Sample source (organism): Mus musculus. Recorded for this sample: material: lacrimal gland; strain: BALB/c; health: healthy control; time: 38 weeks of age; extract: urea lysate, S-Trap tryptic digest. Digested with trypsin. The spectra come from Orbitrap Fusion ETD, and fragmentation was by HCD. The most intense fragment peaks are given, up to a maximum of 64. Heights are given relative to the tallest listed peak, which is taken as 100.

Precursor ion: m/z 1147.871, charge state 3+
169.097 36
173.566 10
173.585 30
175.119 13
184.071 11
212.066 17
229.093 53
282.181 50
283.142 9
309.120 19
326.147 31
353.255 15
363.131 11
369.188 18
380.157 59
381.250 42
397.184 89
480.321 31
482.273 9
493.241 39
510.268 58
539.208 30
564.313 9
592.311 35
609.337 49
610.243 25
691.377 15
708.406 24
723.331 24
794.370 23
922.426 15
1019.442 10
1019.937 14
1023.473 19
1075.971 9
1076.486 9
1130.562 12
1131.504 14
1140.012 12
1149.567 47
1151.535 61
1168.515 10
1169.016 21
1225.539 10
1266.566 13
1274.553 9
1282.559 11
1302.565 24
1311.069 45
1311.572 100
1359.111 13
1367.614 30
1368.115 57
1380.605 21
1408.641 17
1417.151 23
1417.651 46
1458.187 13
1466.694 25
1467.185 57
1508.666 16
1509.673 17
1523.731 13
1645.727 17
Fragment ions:
* 175.119 = y1 +R
* 539.208 = y4 +SC[Methylthio]Q
* 610.243 = y5 +A
* 723.331 = y6 +L
* 794.370 = y7 +A
* 922.426 = y8 +Q
* 1023.473 = y9 +T
* 1151.535 = y11 +GA
* 1266.566 = y12 +D
* 1380.605 = y13 +N
* 1508.666 = y14 +Q
* 1645.727 = y15 +H
* 1019.442 = y18(2+) +NYD
* 1075.971 = y19(2+) +I
* 1140.012 = y20(2+) +Q
* 1168.515 = y21(2+) +G
* 1225.539 = y22(2+) +N
* 1282.559 = y23(2+) +N
* 1311.069 = y24(2+) +G
* 1367.614 = y25(2+) +I
* 1417.151 = y26(2+) +V
* 1466.694 = y27(2+) +V
* 229.093 = b2 +NN
* 326.147 = b3 +P
* 397.184 = b4 +A
* 510.268 = b5 +I
* 609.337 = b6 +V
* 708.406 = b7 +V
* 1131.504 = y20-NH3(2+)
* 1302.565 = y24-NH3(2+)
* 1359.111 = y25-NH3(2+)
* 1408.641 = y26-NH3(2+)
* 212.066 = b2-NH3
* 309.120 = b3-NH3
* 380.157 = b4-NH3
* 493.241 = b5-NH3
* 592.311 = b6-NH3
* 691.377 = b7-NH3
* 369.188 = a4
* 482.273 = a5
* 169.097 = internal PA
* 282.181 = internal PAI
* 283.142 = internal NPA
* 381.250 = internal PAIV
* 480.321 = internal PAIVV
* 1019.937 = y18(2+) 13C
* 1169.016 = y21(2+) 13C
* 1311.572 = y24(2+) 13C
* 1368.115 = y25(2+) 13C
* 1417.651 = y26(2+) 13C
* 1467.185 = y27(2+) 13C
* 1509.673 = y14 13C
Assignment: NNPAIVVIGNNGQINYDHQNDGATQALASC[Methylthio]QR
Posterior probability: 99%
Monoisotopic mass: 3440.5950 Da | Intensity explained: 89% | Bonds covered: 25 of 31 | Source protein: Protein ERGIC-53 (Lman1, Q9D0F3) | Organism: Mus musculus | Measured neutral mass: 3440.591 Da | Order not fixed by the main ion series: N15-D17, G22-A23, S29-Q31